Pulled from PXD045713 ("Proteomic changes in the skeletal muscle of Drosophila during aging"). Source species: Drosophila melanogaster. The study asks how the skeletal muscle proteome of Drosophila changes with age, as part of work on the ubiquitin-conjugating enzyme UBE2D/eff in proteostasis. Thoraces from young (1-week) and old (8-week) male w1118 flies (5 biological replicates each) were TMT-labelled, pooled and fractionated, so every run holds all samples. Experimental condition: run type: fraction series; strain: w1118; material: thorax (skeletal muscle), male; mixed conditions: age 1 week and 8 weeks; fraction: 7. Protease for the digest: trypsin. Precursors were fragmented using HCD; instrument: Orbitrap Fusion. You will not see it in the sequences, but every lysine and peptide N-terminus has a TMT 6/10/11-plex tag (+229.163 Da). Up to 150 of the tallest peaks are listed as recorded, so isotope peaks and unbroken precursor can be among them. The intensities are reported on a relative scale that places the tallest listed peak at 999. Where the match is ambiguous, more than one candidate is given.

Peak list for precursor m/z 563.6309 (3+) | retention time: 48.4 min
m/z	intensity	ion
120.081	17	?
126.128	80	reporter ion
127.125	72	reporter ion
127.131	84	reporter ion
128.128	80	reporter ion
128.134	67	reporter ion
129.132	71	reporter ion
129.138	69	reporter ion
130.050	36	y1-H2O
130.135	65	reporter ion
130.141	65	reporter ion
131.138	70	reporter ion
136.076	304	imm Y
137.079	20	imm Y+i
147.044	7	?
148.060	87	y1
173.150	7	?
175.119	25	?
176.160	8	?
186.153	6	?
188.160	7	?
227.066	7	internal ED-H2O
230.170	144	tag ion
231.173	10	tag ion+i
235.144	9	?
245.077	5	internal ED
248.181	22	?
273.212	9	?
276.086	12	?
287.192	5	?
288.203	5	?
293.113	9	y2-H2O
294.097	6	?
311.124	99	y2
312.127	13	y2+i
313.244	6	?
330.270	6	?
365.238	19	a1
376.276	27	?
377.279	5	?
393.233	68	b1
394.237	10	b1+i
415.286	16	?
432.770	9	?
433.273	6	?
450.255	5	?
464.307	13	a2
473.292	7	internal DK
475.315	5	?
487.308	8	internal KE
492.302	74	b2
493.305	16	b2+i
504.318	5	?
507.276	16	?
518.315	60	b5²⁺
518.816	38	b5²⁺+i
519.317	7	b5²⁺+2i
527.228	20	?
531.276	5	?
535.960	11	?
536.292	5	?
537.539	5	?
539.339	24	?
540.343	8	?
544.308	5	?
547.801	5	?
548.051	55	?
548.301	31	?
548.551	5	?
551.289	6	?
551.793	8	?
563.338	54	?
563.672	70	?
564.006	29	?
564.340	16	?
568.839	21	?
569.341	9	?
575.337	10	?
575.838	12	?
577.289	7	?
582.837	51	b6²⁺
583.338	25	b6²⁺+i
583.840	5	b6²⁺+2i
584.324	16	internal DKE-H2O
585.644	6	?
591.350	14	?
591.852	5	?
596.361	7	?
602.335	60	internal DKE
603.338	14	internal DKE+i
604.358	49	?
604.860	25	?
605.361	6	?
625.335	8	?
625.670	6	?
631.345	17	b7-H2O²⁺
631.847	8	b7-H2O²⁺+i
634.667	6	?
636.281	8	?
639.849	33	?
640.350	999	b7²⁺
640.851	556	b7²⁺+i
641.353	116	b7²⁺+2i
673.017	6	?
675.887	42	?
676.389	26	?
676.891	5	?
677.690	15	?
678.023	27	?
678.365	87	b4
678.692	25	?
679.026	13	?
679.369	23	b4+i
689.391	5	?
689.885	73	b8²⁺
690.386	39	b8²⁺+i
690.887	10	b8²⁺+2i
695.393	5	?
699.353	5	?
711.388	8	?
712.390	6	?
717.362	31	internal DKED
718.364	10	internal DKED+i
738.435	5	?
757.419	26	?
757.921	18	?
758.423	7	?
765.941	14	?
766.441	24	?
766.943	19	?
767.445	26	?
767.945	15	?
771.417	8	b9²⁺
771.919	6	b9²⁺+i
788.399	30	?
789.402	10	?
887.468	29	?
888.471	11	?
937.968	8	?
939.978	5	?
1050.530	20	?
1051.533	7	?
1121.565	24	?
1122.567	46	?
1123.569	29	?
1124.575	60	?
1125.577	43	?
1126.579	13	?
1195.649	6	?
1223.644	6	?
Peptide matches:
* YVADKEDVYE: 0.99
Modified residues: only the fixed ones; Formula: C71[13C]8H119N13[15N]2O25; Mass error: -0.1 ppm; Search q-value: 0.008; Order not shown by the fragments: A3-D4